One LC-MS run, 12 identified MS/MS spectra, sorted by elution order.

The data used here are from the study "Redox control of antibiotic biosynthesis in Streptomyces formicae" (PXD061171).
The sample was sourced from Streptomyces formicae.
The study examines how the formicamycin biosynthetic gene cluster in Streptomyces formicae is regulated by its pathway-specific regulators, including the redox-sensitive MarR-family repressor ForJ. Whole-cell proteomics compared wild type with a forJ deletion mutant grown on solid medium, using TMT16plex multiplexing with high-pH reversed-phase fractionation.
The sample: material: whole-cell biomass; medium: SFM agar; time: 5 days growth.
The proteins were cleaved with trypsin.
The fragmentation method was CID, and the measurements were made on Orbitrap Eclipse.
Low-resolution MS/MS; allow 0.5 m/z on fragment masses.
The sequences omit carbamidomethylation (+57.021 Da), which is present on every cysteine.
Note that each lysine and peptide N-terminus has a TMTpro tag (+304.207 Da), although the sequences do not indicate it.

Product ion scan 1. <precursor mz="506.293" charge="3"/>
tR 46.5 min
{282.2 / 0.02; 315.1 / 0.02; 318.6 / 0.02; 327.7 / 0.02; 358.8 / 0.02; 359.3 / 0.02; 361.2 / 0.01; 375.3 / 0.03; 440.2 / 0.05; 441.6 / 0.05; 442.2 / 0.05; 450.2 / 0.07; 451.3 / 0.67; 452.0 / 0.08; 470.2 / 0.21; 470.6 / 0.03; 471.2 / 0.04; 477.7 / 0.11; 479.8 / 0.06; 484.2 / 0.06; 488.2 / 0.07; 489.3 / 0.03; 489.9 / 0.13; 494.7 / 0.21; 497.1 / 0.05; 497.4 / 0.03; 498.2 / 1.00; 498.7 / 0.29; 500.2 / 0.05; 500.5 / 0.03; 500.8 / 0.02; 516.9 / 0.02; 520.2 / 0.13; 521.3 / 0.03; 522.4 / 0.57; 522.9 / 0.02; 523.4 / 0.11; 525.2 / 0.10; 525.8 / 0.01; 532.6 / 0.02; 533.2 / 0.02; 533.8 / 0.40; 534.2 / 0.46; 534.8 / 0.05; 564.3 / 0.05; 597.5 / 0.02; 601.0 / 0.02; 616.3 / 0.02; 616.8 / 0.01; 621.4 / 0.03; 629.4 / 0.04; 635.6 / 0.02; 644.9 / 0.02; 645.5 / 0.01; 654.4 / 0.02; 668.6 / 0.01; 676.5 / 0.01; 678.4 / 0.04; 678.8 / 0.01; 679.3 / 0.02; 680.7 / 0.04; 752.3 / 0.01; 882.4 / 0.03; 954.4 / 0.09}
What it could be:
- M(+15.99)TTNNLAK [high]
Explained intensity: 46%
Neutral mass: 1515.857 Da
Residues the ladder does not order: M1-T3
What each peak is: 451.3 [y1], 522.4 [y2], 375.3 [y4^2], 654.4 [b3], 882.4 [b5], 498.2 [b6^2], 534.2 [b7^2]

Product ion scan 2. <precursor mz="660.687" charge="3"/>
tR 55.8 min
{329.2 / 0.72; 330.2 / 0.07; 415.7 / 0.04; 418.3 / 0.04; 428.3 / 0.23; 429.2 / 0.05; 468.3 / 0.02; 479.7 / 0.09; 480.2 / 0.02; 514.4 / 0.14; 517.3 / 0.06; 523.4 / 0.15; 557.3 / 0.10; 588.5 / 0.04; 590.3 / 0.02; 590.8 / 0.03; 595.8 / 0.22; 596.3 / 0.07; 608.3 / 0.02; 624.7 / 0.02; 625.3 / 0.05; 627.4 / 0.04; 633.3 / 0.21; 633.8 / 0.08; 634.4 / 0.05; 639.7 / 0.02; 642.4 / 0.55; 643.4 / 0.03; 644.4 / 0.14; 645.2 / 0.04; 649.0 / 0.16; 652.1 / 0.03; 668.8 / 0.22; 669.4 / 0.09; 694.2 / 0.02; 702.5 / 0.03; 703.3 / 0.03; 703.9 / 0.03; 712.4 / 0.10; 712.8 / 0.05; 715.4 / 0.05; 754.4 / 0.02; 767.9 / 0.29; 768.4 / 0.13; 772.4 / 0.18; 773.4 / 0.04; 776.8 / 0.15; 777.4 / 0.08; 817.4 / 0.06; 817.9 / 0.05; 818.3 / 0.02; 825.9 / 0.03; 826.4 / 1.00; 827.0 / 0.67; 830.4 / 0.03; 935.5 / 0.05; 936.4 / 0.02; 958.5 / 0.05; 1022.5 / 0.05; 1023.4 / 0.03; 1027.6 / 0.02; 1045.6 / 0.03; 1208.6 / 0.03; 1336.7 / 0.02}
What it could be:
- IVANQQSYGASEVPGR [high]
Explained intensity: 64%
Neutral mass: 1979.039 Da
Residues the ladder does not order: P14-R16
What each peak is: 329.2 [y3], 428.3 [y4], 557.3 [y5], 644.4 [y6], 715.4 [y7], 772.4 [y8], 935.5 [y9], 468.3 [y9^2], 1022.5 [y10], 639.7 [y12^2], 418.3 [b1], 517.3 [b2], 588.5 [b3], 702.5 [b4], 830.4 [b5], 958.5 [b6], 479.7 [b6^2], 1045.6 [b7], 523.4 [b7^2], 1208.6 [b8], 633.3 [b9^2], 1336.7 [b10], 668.8 [b10^2], 712.4 [b11^2], 776.8 [b12^2], 826.4 [b13^2], 627.4 [y6-NH3], 754.4 [y8-H2O], 1027.6 [b7-H2O], 595.8 [b8-H2O^2], 767.9 [b12-H2O^2], 817.4 [b13-H2O^2], 429.2 [y4 M+1], 645.2 [y6 M+1], 773.4 [y8 M+1], 936.4 [y9 M+1], 1023.4 [y10 M+1]

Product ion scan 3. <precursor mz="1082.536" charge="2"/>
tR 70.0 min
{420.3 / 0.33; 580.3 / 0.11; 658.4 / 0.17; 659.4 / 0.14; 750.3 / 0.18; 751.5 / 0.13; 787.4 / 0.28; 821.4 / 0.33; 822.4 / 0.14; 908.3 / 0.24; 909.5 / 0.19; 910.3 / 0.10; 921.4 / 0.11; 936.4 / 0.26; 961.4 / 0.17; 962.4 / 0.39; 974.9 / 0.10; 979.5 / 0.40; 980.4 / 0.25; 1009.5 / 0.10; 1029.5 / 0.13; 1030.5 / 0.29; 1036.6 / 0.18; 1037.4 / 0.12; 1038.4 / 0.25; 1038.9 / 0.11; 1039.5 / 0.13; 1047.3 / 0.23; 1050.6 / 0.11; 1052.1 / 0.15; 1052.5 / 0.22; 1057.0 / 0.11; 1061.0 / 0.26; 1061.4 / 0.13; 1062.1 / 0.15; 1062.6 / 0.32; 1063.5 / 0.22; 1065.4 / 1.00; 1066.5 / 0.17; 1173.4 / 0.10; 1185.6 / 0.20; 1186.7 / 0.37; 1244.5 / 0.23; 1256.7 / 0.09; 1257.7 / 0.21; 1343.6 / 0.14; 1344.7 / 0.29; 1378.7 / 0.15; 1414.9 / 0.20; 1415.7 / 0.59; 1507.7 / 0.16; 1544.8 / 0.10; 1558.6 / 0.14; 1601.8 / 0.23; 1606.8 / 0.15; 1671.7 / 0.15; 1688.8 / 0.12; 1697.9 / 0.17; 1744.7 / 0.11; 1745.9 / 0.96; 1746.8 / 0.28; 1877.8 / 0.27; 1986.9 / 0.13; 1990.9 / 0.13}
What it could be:
- DGSGEASATPAEEVAAEIR [fairly high]
Explained intensity: 28%
Neutral mass: 2163.057 Da
Residues the ladder does not order: G2-E5, T9-E12, V14-R19
What each peak is: 658.4 [y6], 787.4 [y7], 1185.6 [y11], 1256.7 [y12], 1343.6 [y13], 1414.9 [y14], 1744.7 [y18], 420.3 [b1], 750.3 [b5], 821.4 [b6], 908.3 [b7], 979.5 [b8], 961.4 [b8-H2O], 1062.6 [b9-H2O], 1052.5 [a9], 822.4 [b6 M+1], 980.4 [b8 M+1], 1063.5 [b9-H2O M+1]

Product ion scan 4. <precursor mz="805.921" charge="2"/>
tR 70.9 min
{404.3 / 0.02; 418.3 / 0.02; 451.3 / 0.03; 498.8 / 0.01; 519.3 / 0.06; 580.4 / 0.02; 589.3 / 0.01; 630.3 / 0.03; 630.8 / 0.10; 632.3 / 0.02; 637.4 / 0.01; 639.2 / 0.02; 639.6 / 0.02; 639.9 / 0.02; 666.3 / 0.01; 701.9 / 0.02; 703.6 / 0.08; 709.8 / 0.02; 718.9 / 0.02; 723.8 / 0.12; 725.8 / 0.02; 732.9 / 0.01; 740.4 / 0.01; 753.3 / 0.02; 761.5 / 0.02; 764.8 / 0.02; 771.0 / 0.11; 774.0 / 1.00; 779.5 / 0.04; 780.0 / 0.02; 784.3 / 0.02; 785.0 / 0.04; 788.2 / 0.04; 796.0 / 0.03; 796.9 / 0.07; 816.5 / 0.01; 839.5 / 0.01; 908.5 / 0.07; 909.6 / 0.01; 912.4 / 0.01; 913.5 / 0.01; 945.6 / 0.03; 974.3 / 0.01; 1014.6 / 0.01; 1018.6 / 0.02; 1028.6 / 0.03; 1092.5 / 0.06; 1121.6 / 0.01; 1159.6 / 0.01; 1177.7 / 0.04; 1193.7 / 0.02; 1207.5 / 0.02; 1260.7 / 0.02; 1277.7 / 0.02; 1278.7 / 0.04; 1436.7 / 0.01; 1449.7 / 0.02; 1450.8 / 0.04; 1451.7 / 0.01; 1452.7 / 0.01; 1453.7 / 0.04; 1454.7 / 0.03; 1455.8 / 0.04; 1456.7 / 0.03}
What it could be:
- VDALLEM(+15.99)GSAER [fairly high]
Explained intensity: 10%
Neutral mass: 1609.827 Da
Residues the ladder does not order: D2-L4, L5-E6, M7-R12
What each peak is: 908.5 [y8], 1207.5 [y11], 703.6 [b4], 945.6 [b6], 796.9 [p-H2O^2], 909.6 [y8 M+1]

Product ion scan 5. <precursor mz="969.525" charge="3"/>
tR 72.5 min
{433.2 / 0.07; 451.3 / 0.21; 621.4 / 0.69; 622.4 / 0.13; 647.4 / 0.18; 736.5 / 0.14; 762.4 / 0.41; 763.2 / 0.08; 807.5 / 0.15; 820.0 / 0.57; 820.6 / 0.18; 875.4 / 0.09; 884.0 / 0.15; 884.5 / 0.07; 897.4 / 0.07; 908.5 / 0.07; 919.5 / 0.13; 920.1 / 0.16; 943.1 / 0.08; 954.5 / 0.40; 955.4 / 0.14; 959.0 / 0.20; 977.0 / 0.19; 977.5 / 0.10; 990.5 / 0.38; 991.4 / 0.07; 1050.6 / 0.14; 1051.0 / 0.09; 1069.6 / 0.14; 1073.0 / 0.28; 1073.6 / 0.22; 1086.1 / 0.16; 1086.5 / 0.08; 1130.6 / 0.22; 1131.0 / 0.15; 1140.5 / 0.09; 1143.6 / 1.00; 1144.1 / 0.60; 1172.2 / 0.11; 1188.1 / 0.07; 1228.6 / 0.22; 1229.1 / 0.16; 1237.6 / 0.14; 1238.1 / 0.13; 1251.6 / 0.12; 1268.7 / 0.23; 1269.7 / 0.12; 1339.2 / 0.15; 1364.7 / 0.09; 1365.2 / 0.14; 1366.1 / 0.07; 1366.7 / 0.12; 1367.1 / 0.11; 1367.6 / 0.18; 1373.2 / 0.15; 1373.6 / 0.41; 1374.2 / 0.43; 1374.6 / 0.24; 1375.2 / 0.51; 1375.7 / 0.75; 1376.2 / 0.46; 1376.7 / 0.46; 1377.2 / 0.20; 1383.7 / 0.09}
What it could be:
- QVDDLDTKDQADFADGLK [high]
Explained intensity: 54%
Neutral mass: 2905.553 Da
Residues the ladder does not order: none
What each peak is: 451.3 [y1], 621.4 [y3], 736.5 [y4], 807.5 [y5], 954.5 [y6], 1069.6 [y7], 1140.5 [y8], 1268.7 [y9], 1383.7 [y10], 908.5 [y11^2], 959.0 [y12^2], 1073.0 [y14^2], 1130.6 [y15^2], 1188.1 [y16^2], 1237.6 [y17^2], 433.2 [b1], 647.4 [b3], 762.4 [b4], 875.4 [b5], 990.5 [b6], 820.0 [b9^2], 884.0 [b10^2], 919.5 [b11^2], 977.0 [b12^2], 1050.6 [b13^2], 1086.1 [b14^2], 1143.6 [b15^2], 1172.2 [b16^2], 1228.6 [b17^2], 1251.6 [y9-NH3], 1366.7 [y10-NH3], 622.4 [y3 M+1], 763.2 [b4 M+1], 955.4 [y6 M+1], 991.4 [b6 M+1], 1269.7 [y9 M+1]

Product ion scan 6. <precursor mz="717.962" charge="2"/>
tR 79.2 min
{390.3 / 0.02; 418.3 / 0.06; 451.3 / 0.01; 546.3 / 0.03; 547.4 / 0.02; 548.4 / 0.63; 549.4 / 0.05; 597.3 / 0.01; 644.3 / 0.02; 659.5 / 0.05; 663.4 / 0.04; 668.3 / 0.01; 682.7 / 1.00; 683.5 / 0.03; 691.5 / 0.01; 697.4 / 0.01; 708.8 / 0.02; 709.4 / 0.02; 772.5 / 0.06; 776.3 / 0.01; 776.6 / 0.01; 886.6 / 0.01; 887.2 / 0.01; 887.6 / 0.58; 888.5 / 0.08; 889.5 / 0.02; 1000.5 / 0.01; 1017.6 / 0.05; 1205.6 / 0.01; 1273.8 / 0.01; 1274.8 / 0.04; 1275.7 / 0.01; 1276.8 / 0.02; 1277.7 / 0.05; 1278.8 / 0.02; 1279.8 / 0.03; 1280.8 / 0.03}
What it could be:
- IQLLDPK [high]
Explained intensity: 53%
Neutral mass: 1433.909 Da
Residues the ladder does not order: none
What each peak is: 451.3 [y1], 548.4 [y2], 663.4 [y3], 1017.6 [y6], 418.3 [b1], 546.3 [b2], 659.5 [b3], 772.5 [b4], 887.6 [b5], 390.3 [a1], 549.4 [y2 M+1], 888.5 [b5 M+1]

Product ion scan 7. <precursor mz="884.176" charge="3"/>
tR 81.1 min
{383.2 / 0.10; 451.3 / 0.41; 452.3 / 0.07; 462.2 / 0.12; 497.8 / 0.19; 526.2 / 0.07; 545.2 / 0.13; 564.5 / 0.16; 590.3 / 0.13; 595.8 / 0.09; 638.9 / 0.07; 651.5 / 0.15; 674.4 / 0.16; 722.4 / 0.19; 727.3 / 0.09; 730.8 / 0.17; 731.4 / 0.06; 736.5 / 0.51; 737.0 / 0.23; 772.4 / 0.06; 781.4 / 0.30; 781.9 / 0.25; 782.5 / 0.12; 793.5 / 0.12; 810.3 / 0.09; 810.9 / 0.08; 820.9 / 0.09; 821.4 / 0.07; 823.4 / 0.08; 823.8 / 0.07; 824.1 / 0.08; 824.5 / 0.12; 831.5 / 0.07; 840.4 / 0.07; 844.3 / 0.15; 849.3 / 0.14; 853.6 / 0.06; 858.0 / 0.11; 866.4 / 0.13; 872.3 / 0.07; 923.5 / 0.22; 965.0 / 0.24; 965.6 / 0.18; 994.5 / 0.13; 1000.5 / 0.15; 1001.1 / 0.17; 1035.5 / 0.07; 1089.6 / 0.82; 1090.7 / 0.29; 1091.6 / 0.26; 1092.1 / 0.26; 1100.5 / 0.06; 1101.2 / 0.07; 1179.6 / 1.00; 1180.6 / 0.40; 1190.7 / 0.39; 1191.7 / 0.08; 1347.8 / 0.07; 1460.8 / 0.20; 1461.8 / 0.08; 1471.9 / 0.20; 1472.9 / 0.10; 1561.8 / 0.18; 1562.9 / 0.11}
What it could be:
- GEVSFVAGQPALTPAQAASLK [high]
Explained intensity: 69%
Neutral mass: 2649.506 Da
Residues the ladder does not order: G1-V3, S4-F5, G8-Q9, P14-Q16
What each peak is: 451.3 [y1], 564.5 [y2], 651.5 [y3], 722.4 [y4], 793.5 [y5], 1089.6 [y8], 1190.7 [y9], 595.8 [y9^2], 1471.9 [y12], 736.5 [y12^2], 590.3 [b3], 824.5 [b5], 923.5 [b6], 462.2 [b6^2], 994.5 [b7], 497.8 [b7^2], 1179.6 [b9], 638.9 [b10^2], 1347.8 [b11], 674.4 [b11^2], 1460.8 [b12], 730.8 [b12^2], 1561.8 [b13], 781.4 [b13^2], 965.0 [b17^2], 1000.5 [b18^2], 1100.5 [b20^2], 772.4 [b13-H2O^2], 452.3 [y1 M+1], 1090.7 [y8 M+1], 1180.6 [b9 M+1], 1191.7 [y9 M+1], 1461.8 [b12 M+1], 1472.9 [y12 M+1], 1562.9 [b13 M+1]

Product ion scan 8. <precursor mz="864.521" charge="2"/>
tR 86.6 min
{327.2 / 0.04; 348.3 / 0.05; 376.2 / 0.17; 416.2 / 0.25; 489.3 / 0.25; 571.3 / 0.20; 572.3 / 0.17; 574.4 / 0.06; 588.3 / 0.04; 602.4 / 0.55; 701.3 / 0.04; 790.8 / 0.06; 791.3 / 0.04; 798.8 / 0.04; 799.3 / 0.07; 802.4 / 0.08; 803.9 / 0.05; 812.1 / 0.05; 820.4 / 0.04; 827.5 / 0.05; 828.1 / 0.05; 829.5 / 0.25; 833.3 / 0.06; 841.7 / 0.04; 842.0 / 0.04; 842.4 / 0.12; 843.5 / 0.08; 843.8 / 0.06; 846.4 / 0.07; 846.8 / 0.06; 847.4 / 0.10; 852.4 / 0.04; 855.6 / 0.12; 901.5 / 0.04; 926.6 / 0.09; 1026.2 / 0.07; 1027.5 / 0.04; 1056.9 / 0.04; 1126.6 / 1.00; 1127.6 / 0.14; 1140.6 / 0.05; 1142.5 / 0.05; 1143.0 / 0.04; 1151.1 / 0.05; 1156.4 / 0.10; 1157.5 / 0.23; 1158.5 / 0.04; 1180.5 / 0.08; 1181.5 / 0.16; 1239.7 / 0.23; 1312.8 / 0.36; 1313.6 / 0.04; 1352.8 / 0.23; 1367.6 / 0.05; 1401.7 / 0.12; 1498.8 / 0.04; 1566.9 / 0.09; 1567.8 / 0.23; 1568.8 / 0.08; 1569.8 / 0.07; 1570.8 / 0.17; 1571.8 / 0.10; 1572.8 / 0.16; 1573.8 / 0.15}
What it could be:
- ALLPQVTLGDGALR [high]
Explained intensity: 53%
Neutral mass: 1727.027 Da
Residues the ladder does not order: P4-Q5, G9-D10, G11-R14
What each peak is: 416.2 [y4], 588.3 [y6], 701.3 [y7], 802.4 [y8], 901.5 [y9], 1126.6 [y11], 1239.7 [y12], 1352.8 [y13], 376.2 [b1], 489.3 [b2], 602.4 [b3], 827.5 [b5], 926.6 [b6], 1027.5 [b7], 1140.6 [b8], 1312.8 [b10], 571.3 [y6-NH3], 348.3 [a1], 574.4 [a3], 855.6 [p-H2O^2], 1127.6 [y11 M+1], 1313.6 [b10 M+1]

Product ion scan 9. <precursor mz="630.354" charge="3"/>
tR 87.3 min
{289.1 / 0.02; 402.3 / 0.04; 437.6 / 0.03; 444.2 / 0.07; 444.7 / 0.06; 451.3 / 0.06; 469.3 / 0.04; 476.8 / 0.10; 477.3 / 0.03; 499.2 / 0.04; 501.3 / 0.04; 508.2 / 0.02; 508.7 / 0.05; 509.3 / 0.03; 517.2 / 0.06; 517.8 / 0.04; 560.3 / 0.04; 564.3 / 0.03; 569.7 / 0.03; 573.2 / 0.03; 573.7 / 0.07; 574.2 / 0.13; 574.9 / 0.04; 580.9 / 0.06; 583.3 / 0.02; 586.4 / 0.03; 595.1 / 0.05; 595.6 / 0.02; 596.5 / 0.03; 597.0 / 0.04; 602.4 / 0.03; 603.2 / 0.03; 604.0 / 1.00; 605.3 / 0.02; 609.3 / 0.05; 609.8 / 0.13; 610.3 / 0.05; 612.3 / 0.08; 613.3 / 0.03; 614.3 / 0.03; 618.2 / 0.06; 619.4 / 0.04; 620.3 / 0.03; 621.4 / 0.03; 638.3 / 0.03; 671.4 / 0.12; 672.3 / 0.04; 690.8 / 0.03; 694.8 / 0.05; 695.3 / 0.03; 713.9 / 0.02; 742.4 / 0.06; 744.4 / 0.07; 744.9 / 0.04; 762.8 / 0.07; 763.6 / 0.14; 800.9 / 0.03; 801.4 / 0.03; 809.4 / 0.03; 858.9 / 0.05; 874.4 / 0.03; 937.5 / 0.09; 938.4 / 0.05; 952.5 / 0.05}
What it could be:
- LAADDM(+15.99)PLAGLVLNR [fairly high]
Explained intensity: 23%
Neutral mass: 1888.040 Da
Residues the ladder does not order: L1-A3, D4-M6, P7-L8, G10-L11, N14-R15
What each peak is: 289.1 [y2], 402.3 [y3], 501.3 [y4], 671.4 [y6], 742.4 [y7], 952.5 [y9], 476.8 [y9^2], 560.3 [b3], 937.5 [b6], 574.2 [b8^2], 609.8 [b9^2], 672.3 [y6 M+1], 938.4 [b6 M+1]

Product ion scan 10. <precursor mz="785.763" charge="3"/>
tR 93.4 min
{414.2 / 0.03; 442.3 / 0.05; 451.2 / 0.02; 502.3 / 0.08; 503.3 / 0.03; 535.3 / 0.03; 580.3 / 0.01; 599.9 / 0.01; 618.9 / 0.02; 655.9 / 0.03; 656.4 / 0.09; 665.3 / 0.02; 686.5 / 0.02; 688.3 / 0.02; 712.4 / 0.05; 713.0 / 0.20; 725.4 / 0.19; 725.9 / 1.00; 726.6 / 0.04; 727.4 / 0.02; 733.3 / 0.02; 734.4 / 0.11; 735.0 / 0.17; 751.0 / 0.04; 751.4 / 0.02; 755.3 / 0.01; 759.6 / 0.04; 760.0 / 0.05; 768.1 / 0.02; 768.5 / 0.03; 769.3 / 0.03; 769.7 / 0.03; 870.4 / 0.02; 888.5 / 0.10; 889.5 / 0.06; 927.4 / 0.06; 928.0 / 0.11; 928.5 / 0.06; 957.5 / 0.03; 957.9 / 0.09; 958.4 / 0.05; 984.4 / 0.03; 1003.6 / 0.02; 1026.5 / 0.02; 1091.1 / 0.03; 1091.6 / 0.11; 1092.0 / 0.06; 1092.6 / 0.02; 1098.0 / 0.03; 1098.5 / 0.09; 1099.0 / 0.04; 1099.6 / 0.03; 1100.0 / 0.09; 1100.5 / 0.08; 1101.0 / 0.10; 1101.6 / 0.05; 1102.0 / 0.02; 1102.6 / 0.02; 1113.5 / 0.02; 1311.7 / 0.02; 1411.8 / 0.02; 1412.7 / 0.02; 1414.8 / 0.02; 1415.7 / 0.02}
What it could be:
- HPFRPSNIVDSIADLVDR [high]
Explained intensity: 23%
Neutral mass: 2354.267 Da
Residues the ladder does not order: P2-D10, S11-I12, A13-D14, L15-D17
What each peak is: 688.3 [y6], 888.5 [y8], 957.9 [y17^2], 442.3 [b1], 734.4 [b10^2], 927.4 [b14^2], 1091.6 [b17^2], 1311.7 [y12-H2O], 725.4 [b10-H2O^2], 414.2 [a1], 656.4 [y12-H2O^2 or b15^3], 889.5 [y8 M+1]

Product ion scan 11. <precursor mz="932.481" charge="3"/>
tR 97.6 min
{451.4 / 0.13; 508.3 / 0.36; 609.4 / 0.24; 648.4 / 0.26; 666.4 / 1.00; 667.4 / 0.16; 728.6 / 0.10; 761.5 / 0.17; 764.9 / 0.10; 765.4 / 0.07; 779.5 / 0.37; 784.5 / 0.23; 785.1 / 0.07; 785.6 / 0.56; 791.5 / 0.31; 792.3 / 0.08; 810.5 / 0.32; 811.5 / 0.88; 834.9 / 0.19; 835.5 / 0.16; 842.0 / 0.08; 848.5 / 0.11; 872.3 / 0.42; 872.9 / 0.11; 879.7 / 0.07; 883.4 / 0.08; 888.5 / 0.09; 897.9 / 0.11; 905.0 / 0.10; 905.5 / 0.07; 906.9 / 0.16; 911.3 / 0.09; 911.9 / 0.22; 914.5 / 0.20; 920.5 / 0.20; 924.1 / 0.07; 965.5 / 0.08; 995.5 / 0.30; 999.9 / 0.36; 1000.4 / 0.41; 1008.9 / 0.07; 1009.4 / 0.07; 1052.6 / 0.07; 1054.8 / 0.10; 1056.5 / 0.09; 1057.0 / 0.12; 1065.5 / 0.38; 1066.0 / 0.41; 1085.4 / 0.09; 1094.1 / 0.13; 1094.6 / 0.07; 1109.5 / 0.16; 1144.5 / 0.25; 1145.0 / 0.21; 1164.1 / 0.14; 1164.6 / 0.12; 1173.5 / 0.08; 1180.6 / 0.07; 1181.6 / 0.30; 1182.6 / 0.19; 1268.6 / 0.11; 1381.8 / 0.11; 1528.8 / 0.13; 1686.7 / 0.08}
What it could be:
- GENSVGFWSLM(+15.99)SAGSWLGTGK [high]
Explained intensity: 52%
Neutral mass: 2794.421 Da
Residues the ladder does not order: G1-V5, S15-W16
What each peak is: 451.4 [y1], 508.3 [y2], 609.4 [y3], 666.4 [y4], 779.5 [y5], 1109.5 [y8], 1180.6 [y9], 791.5 [b5], 848.5 [b6], 995.5 [b7], 1181.6 [b8], 1268.6 [b9], 1381.8 [b10], 1528.8 [b11], 1686.7 [b13], 872.3 [b14^2], 1008.9 [b16^2], 1065.5 [b17^2], 1094.1 [b18^2], 648.4 [y4-H2O], 761.5 [y5-H2O], 834.9 [b13-H2O^2], 906.9 [b15-H2O^2], 999.9 [b16-H2O^2], 1056.5 [b17-H2O^2], 1164.1 [b20-H2O^2], 764.9 [b11^2 or y12^2], 667.4 [y4 M+1], 1182.6 [b8 M+1]

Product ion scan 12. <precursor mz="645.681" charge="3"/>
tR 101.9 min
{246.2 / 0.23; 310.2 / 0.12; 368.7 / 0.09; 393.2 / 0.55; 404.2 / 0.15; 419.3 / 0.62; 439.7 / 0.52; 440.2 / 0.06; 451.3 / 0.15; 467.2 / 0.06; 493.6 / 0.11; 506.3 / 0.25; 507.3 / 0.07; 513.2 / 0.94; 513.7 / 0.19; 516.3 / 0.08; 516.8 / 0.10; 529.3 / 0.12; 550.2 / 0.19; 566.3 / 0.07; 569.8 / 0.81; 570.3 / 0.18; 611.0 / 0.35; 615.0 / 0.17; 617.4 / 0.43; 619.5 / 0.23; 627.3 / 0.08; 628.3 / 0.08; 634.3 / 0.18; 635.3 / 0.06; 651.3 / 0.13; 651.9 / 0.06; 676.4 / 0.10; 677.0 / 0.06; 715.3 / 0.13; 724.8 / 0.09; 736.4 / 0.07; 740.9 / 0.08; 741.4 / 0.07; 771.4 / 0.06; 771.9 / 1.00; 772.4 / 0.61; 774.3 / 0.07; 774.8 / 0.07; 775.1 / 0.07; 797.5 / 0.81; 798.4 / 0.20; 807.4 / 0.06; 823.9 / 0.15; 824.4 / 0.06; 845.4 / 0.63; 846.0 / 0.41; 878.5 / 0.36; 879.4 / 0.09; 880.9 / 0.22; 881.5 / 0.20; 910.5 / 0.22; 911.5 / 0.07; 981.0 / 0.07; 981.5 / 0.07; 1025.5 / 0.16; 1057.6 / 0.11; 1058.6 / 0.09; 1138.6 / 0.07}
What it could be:
- TSNEAAFLYQLFAR [high]
Explained intensity: 63%
Neutral mass: 1934.021 Da
Residues the ladder does not order: T1-E4
What each peak is: 246.2 [y2], 393.2 [y3], 506.3 [y4], 634.3 [y5], 797.5 [y6], 910.5 [y7], 1057.6 [y8], 529.3 [y8^2], 736.4 [b4], 368.7 [b4^2], 807.4 [b5], 404.2 [b5^2], 878.5 [b6], 439.7 [b6^2], 1025.5 [b7], 513.2 [b7^2], 1138.6 [b8], 569.8 [b8^2], 651.3 [b9^2], 715.3 [b10^2], 771.9 [b11^2], 845.4 [b12^2], 880.9 [b13^2], 617.4 [y5-NH3], 507.3 [y4 M+1], 635.3 [y5 M+1], 798.4 [y6 M+1], 879.4 [b6 M+1], 911.5 [y7 M+1], 1058.6 [y8 M+1]